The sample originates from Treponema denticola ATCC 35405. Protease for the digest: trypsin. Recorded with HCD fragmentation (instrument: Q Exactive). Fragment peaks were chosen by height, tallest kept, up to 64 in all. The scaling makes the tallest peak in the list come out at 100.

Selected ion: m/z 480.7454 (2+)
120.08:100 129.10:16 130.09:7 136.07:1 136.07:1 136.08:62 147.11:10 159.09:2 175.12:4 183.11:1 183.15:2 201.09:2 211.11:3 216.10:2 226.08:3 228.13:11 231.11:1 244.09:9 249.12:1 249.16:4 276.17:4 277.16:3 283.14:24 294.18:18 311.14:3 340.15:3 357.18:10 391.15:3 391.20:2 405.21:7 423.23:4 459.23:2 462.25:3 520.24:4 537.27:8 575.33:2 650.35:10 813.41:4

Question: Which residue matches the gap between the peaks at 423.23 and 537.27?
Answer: The separation is 114.04, consistent with asparagine (N) at residue mass 114.04.

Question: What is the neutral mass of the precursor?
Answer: Mass (neutral) 959.476 Da, computed as (m/z − 1.00728) × 2.

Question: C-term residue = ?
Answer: Lysine (K)

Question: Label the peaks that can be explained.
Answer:
147.11	y1
294.18	y2
423.23	y3
537.27	y4
650.35	y5
813.41	y6
311.14	b2
129.10	y1-18
130.09	y1-17
276.17	y2-18
277.16	y2-17
405.21	y3-18
520.24	y4-17
283.14	a2
216.10	int(NE-28)
226.08	int(NE-18)
228.13	int(LN)
244.09	int(NE)
357.18	int(LNE)
120.08	Imm-F
136.08	Imm-Y

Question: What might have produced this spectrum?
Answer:
* FYLNEFK 0.99